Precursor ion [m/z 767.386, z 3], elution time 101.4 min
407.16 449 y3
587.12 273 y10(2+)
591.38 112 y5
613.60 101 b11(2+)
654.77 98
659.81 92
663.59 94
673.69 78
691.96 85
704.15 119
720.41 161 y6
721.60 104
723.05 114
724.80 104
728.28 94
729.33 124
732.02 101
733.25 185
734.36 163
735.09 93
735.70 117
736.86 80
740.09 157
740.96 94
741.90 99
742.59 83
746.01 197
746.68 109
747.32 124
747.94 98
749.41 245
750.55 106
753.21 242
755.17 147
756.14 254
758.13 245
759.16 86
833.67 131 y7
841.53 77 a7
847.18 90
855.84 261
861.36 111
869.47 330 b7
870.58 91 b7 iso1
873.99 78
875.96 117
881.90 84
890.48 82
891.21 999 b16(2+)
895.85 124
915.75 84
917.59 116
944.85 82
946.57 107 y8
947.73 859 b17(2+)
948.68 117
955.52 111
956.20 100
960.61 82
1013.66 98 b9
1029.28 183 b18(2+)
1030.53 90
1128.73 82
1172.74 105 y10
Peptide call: (+57.02)-SPWEQAIGSDPELLEALYPK
Assignment confidence: 30%

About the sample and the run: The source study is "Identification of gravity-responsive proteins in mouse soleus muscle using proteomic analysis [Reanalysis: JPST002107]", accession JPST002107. The sample was obtained from Mus musculus. Digestion enzyme: trypsin. Tandem mass spectra were obtained on LTQ Orbitrap Elite by means of CID fragmentation. Low-resolution MS/MS; allow 0.5 m/z on fragment masses.